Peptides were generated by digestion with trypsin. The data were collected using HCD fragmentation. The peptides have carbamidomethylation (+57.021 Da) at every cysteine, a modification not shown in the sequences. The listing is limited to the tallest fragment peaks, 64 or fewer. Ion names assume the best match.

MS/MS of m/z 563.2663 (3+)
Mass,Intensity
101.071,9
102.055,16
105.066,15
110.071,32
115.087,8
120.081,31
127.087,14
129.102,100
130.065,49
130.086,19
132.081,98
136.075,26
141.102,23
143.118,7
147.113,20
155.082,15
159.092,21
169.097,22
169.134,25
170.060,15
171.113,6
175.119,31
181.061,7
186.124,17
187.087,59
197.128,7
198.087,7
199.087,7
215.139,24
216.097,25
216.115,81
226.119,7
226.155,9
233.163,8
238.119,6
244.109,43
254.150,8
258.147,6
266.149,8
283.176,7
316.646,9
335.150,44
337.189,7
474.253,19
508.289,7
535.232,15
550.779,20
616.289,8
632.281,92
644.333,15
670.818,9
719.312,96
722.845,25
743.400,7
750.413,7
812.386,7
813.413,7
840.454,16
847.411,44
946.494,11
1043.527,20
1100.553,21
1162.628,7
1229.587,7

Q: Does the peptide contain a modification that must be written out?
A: Nope.

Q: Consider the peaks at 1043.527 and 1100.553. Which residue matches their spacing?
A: The gap comes to 57.026. The residue that fits is glycine (G), residue mass 57.021.

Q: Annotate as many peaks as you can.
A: {"175.119": "y1 +R", "335.150": "y2 +C", "535.232": "y4 +AE", "632.281": "y5 +P", "316.646": "y5 2+", "719.312": "y6 +S", "847.411": "y7 +K", "1043.527": "y9 +PV", "1100.553": "y10 +G", "550.779": "y10 2+", "1229.587": "y11 +E", "722.845": "y13 2+ +SQ", "244.109": "b2 +GW", "670.818": "y12-NH3 2+", "216.115": "a2", "127.087": "int(GP-CO)", "141.102": "int(PA-CO)", "155.082": "int(GP)", "169.097": "int(PA)", "169.134": "int(PV-CO)", "197.128": "int(PV)", "198.087": "int(SQ-H2O)", "216.097": "int(SQ)", "254.150": "int(GPV)", "101.071": "imm Q", "102.055": "imm E", "159.092": "imm W"}

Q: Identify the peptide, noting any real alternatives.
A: GWSQEGPVKSPAECR [0.99]